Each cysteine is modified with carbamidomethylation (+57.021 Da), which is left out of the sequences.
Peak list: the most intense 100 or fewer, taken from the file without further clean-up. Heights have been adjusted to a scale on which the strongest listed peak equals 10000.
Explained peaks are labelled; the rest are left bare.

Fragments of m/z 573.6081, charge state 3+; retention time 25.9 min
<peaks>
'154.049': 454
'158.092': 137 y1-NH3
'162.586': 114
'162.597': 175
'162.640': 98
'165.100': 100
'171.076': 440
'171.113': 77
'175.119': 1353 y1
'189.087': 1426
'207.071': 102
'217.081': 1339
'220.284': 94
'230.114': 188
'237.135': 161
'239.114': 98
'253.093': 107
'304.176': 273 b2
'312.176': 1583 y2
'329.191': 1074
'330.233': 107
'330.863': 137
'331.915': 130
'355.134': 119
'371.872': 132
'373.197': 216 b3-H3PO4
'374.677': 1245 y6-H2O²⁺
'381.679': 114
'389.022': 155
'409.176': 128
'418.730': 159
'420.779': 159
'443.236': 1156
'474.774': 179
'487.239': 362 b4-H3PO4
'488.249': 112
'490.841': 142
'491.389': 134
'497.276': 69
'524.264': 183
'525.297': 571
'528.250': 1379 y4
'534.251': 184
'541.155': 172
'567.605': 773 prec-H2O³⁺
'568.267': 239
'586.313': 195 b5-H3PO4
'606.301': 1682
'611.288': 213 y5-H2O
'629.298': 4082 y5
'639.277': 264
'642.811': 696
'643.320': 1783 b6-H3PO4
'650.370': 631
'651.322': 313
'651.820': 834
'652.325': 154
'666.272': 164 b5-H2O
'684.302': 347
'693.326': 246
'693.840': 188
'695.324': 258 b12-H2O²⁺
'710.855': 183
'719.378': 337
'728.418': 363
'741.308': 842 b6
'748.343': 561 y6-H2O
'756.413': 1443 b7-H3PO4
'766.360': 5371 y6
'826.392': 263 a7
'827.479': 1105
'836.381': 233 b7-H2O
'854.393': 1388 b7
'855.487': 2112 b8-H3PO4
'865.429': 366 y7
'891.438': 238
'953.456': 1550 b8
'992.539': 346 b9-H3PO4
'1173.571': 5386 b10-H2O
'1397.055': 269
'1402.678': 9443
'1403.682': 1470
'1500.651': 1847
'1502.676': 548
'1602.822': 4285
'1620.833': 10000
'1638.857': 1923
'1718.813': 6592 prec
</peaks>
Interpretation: RFS[Phospho]NVGLVHTSEHR - very high
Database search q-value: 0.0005

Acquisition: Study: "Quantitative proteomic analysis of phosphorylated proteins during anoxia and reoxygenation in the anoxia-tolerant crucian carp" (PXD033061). Sampled organism(s): Carassius carassius. Recorded for this sample: material: brain; extract: phosphopeptides (TiO2 enrichment). The protease here was trypsin. Instrument: Q Exactive.